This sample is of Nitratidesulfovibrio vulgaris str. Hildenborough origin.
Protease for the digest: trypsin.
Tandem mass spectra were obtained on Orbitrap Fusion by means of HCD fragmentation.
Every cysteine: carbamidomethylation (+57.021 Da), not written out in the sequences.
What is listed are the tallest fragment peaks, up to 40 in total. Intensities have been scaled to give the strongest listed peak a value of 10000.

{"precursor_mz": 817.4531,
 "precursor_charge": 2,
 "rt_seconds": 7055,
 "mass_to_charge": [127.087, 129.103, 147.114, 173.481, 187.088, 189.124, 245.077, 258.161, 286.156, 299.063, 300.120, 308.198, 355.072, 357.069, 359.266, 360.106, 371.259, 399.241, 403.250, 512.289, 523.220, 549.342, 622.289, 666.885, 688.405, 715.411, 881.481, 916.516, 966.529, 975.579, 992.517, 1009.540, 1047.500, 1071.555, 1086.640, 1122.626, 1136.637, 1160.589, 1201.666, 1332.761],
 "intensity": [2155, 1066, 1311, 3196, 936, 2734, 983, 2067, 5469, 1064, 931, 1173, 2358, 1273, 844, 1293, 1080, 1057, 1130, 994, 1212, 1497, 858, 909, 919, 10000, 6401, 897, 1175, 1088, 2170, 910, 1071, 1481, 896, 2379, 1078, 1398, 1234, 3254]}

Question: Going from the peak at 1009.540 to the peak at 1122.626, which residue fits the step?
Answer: The gap comes to 113.086. The residue that fits is leucine or isoleucine (L/I), residue mass 113.084.

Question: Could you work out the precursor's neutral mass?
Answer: (m/z − 1.00728) × 2 = 1632.892 Da.

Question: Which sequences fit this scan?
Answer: FGPPILQPFYDVLK
Probability correct: 0.99
Lower-ranked matches: nothing close

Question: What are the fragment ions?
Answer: [(129.103, "y1-H2O"), (147.114, "y1"), (187.088, "b2-H2O"), (308.198, "internal PPI"), (359.266, "y3"), (512.289, "b5"), (523.220, "internal PFYD"), (549.342, "internal PPILQ"), (622.289, "internal PFYDV"), (666.885, "y11++"), (715.411, "y12++"), (881.481, "y7"), (992.517, "y8-NH3"), (1009.540, "y8"), (1122.626, "y9"), (1332.761, "y11")]

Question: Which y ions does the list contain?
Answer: y1, y3, y7, y8, y9, y11 and y12.